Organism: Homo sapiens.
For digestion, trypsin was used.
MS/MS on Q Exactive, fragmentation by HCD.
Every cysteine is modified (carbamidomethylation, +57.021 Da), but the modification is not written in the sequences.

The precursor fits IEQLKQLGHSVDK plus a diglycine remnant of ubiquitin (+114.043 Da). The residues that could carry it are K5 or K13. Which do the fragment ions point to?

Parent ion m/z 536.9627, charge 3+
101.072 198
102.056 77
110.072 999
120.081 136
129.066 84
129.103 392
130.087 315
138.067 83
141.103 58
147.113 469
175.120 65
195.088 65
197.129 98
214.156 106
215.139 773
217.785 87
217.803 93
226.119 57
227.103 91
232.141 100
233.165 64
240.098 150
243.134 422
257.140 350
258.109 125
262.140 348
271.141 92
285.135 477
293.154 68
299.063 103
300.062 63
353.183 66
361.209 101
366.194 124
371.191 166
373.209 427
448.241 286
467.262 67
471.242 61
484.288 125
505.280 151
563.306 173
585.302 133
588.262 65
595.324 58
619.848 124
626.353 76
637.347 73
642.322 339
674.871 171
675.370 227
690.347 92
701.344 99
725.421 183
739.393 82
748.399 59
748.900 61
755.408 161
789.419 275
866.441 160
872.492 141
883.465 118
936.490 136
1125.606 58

IEQLK(+114.04)QLGHSVDK, modified at K5. The site that agrees with y1 at 147.113, y2 at 262.140 and y6 at 642.322 is K5 and not K13.

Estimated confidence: 0.99
Marked peaks:
101.07	immonium Q
102.06	immonium E
110.07	immonium H
129.10	y1-H2O
130.09	y1-NH3
147.11	y1
195.09	internal GH
215.14	a2
240.10	internal EQ-H2O
243.13	b2
258.11	internal EQ
262.14	y2
293.15	y5++
353.18	b3-H2O
361.21	y3
371.19	b3
448.24	y4
484.29	b7++
563.31	y9++
585.30	y5
619.85	y10++
642.32	y6
674.87	y11-H2O++
675.37	y11-NH3++
739.39	y12-H2O++
748.40	y12++
748.90	y12++ 13C
755.41	y7
866.44	y8-NH3
883.47	y8
1125.61	y9
Probable co-eluting peptide: HFVGM(+15.99)LPEK (2+, m/z 537.28): b2 285.14, y3 373.21, b5 588.26, y6 690.35, b6 701.34, y7 789.42, y8 936.49